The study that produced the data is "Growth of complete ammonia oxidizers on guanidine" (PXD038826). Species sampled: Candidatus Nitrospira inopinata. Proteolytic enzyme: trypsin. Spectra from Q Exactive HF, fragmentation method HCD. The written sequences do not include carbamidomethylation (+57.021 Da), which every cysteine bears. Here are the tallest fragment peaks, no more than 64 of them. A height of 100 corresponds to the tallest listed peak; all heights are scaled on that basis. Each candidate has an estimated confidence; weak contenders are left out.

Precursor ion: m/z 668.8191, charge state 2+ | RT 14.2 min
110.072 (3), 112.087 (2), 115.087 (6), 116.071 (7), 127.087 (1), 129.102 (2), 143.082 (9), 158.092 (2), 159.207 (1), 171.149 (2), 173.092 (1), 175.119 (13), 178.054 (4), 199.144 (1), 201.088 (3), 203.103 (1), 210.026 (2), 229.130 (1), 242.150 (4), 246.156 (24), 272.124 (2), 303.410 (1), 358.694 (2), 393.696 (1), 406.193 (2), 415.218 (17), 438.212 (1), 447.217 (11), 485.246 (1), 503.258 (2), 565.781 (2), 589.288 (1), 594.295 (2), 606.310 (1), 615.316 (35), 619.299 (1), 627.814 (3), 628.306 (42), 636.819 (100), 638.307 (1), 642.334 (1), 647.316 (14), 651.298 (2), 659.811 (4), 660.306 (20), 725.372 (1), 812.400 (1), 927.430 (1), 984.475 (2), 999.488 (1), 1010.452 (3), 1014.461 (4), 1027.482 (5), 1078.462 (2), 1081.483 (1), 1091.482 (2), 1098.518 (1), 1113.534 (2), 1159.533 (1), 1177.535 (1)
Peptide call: (carb)-VVSDSM(ox)RQEAR (90%)
Elemental formula: C51H89N19O21S
Monoisotopic mass: 1335.6201 Da
Error: +2.6 ppm
Bonds covered: 6 of 10
Peak identities:
ion	m/z
y1 +R	175.119
y2 +A	246.156
y4 +QE	503.258
y7^2+ +SM(ox)R	447.217
b1 +(carb)-V	143.082
b2 +V	242.150
b9	1091.482
y1-NH3	158.092
y2-NH3	229.130
y4-H2O	485.246
y5-NH3	642.334
y7-CH4SO^2+	415.218
y7-H2O^2+	438.212
y9-NH3	1078.462
y10-NH3	1177.535
b9-CH4SO	1027.482
b10-CH4SO	1098.518
a1	115.087
p-CH4SO^2+	636.819
p-H2O^2+	659.811
p-NH3^2+	660.306
R-NH3 immonium	112.087